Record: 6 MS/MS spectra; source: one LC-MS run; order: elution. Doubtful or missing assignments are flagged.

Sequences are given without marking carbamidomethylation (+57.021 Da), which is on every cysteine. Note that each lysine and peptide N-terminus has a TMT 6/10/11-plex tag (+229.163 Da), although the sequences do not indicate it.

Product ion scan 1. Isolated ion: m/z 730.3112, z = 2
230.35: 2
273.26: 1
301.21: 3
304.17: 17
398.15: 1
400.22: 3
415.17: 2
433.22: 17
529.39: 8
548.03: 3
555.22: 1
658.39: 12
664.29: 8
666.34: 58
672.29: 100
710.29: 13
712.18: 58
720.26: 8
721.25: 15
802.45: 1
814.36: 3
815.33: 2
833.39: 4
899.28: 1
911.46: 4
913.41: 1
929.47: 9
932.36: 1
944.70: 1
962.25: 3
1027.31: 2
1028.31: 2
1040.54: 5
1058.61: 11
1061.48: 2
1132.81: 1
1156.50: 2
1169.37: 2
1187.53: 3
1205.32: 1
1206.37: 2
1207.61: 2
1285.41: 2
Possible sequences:
* AVEES[+79.9663]SDEER (50%)
* AVEESS[+79.9663]DEER (50%)
These differ only in where the modification sits.
Protein match: HIRA-interacting protein 3 (HIRIP3, Q9BW71)
Marked peaks for the leading candidate: y2 304.17, y3 433.22, b1 301.21, b2 400.22, b3 529.39, b4 658.39, b7 1027.31, b8 1156.50, y3-H2O 415.17, y7-H3PO4 833.39, y8-H3PO4 962.25, y9-H3PO4 1061.48, b6-H3PO4 814.36, b7-H3PO4 929.47, b8-H3PO4 1058.61, b9-H3PO4 1187.53, a1 273.26, prec-H2O++ 721.25, b6-H3PO4 isotope 815.33, b7 isotope 1028.31

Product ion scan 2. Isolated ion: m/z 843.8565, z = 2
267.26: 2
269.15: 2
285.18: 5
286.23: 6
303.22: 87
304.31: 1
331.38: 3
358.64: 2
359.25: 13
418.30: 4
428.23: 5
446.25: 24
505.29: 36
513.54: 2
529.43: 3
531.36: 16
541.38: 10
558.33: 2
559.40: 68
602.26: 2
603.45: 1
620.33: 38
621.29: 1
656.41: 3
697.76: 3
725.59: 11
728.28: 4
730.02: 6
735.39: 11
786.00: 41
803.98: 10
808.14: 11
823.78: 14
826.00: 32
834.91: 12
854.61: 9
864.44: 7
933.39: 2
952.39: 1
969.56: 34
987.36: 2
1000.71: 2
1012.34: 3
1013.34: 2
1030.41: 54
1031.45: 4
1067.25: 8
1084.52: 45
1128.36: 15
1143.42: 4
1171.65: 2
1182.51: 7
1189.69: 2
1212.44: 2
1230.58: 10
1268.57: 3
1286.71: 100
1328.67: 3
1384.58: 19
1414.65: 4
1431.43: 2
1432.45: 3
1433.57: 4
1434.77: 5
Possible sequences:
* ESLPS[+79.9663]EDDSDQR (99%)
Protein match: Inactive tyrosine-protein kinase PRAG1 (PRAG1, Q86YV5)
Marked peaks: y2 303.22, y4 505.29, y5 620.33, y6 735.39, y7 864.44, y9 1128.36, y11 1328.67, b1 359.25, b2 446.25, b3 559.40, b4 656.41, b6 952.39, b8 1182.51, b10 1384.58, y2-H2O 285.18, y2-NH3 286.23, y5-H2O 602.26, y8-H3PO4 933.39, y9-H3PO4 1030.41, y10-H3PO4 1143.42, y11-H3PO4 1230.58, b2-H2O 428.23, b3-H2O 541.38, b5-H3PO4 725.59, b6-H3PO4 854.61, b7-H3PO4 969.56, b8-H3PO4 1084.52, b9-H3PO4 1171.65, b10-H3PO4 1286.71, b11-H3PO4 1414.65, a1 331.38, a3 531.36, prec-H2O++ 834.91, y5 isotope 621.29

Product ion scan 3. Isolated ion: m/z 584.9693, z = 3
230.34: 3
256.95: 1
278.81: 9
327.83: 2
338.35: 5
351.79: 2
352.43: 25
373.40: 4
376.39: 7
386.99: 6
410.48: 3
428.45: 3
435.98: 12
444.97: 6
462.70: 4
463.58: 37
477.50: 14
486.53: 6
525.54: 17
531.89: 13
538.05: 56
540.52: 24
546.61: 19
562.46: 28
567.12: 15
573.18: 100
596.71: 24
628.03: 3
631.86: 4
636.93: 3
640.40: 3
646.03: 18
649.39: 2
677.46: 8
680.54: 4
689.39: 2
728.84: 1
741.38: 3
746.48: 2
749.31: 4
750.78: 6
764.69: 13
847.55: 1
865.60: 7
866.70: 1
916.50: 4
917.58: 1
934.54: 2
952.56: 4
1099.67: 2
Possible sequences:
* RTS[+79.9663]FSTSDVSK (75%)
* RT[+79.9663]SFSTSDVSK (25%)
These differ only in where the modification sits.
Protein match: Unconventional myosin-IXb (MYO9B, Q13459)
Marked peaks for the leading candidate: y1 376.39, y2 463.58, y3 562.46, y4 677.46, y5 764.69, y6 865.60, y7 952.56, y8 1099.67, b3++ 327.83, b5++ 444.97, b9++ 646.03, b3-H3PO4++ 278.81, b4-H3PO4++ 352.43, b5-H2O++ 435.98, b6-H2O++ 486.53, b9-H2O++ 636.93, b10-H3PO4++ 640.40, b10-H2O++ 680.54, b8++ or b9-H3PO4++ 596.71, y6 isotope 866.70

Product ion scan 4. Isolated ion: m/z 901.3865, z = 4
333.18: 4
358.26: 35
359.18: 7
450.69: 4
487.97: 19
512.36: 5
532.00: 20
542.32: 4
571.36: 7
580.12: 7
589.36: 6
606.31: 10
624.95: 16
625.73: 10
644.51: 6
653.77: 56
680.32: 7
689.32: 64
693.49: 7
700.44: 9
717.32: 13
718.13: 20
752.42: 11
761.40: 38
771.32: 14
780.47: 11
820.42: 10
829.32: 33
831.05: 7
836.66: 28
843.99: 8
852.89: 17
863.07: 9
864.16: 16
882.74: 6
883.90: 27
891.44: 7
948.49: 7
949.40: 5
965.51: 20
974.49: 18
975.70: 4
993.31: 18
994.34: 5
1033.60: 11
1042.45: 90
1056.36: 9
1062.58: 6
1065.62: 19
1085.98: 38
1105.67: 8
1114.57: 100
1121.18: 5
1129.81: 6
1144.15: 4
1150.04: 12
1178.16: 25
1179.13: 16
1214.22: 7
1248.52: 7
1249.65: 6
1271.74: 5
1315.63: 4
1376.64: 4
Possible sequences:
* QPGSTAQYDAGAGSPEAEPTDSDS[+79.9663]PPSSSADASR (50%)
* QPGSTAQYDAGAGS[+79.9663]PEAEPTDSDSPPSSSADASR (45%)
These differ only in where the modification sits.
Protein match: Cyclin-G-associated kinase (GAK, O14976)
Marked peaks for the leading candidate: y3 333.18, y6 606.31, y7 693.49, y10 974.49, y10++ 487.97, y16++ 829.32, y24++ 1178.16, b1 358.26, b3 512.36, b5 700.44, b6 771.32, b8 1062.58, b8++ 532.00, b10 1248.52, b10++ 624.95, b12 1376.64, y8 or y15++ 780.47, y19++ or y20-H3PO4++ 993.31, b1 isotope 359.18, b10 isotope 1249.65

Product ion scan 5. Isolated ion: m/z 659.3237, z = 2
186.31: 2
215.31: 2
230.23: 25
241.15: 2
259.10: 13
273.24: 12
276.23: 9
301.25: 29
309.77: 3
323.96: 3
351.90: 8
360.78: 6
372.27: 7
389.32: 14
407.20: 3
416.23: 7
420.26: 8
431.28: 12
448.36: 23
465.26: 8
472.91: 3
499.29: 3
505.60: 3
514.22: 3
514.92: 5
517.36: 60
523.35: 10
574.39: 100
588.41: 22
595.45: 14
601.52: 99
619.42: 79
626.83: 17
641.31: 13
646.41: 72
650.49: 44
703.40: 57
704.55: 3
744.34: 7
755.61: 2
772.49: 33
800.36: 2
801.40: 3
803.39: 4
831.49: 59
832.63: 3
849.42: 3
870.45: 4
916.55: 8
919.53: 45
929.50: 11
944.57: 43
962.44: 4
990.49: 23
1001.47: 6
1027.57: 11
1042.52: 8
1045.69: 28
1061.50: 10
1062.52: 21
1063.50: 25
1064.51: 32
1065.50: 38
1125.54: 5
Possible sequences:
* AFS[+79.9663]EGQITR (99%)
Protein match: Cell division cycle-associated 7-like protein (CDCA7L, Q96GN5)
Marked peaks: y2 276.23, y3 389.32, y4 517.36, y5 574.39, y6 703.40, y7 870.45, b1 301.25, b2 448.36, b4 744.34, b5 801.40, b6 929.50, b7 1042.52, y3-NH3 372.27, y4-H2O 499.29, y7-H3PO4 772.49, y8-H3PO4 919.53, b2-NH3 431.28, b4-H3PO4 646.41, b6-H3PO4 831.49, b7-H3PO4 944.57, b8-H3PO4 1045.69, b8-H2O 1125.54, a1 273.24, a2 420.26, y2-NH3 or y4++ 259.10, prec-H2O++ 650.49, y6 isotope 704.55, b6-H3PO4 isotope 832.63

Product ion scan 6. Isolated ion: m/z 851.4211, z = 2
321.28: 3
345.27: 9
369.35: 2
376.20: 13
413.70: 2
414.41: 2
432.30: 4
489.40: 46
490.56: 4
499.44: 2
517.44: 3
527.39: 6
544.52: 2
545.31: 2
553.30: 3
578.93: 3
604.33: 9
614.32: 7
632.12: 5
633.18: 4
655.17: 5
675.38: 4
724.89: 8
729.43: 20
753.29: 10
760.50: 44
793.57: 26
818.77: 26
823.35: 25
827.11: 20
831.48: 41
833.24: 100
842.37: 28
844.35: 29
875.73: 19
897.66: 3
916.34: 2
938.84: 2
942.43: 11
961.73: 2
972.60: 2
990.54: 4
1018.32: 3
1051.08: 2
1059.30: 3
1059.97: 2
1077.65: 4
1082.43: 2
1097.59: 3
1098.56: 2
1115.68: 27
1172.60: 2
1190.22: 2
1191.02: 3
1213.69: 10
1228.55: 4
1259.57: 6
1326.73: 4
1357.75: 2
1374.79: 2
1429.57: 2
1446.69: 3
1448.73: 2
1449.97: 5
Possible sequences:
* DSLS[+79.9663]DDGVDLK (90%)
* DS[+79.9663]LSDDGVDLK (10%)
These differ only in where the modification sits.
Protein match: Tyrosine-protein kinase Lyn (LYN, P07948)
Marked peaks for the leading candidate: y1 376.20, y2 489.40, y3 604.33, y5 760.50, y6 875.73, y7 990.54, b1 345.27, b2 432.30, b3 545.31, b5 827.11, b6 942.43, b9 1213.69, b10 1326.73, y7-H2O 972.60, y9-H3PO4 1172.60, y10-H3PO4 1259.57, b3-H2O 527.39, b4-H3PO4 614.32, b5-H3PO4 729.43, b6-H3PO4 844.35, b9-H3PO4 1115.68, b10-H3PO4 1228.55, a3 517.44, prec-H2O++ 842.37, y2 isotope 490.56

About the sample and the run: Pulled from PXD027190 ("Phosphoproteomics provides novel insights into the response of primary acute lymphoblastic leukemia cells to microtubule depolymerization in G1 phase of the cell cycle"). The sample material stems from Homo sapiens. RIPA lysis, FASP trypsin/LysC digestion, TMT10-plex labelling, TiO2 and Fe-NTA phosphopeptide enrichment, basic pH RP fractionation into 18 super-fractions, nanoLC C18, Orbitrap Fusion Lumos SPS-MS3. Conditions of this sample: strain: ALL-5 primary acute lymphoblastic leukemia cells; material: cells (G1 phase, elutriated); health: acute lymphoblastic leukemia; medium: Iscove's Modified Dulbecco's Medium with supplements; extract: phosphopeptide enriched (TiO2 and Fe-NTA). Digest: trypsin. These spectra were measured on Orbitrap Fusion Lumos. Fragment m/z values are accurate only to about 0.5.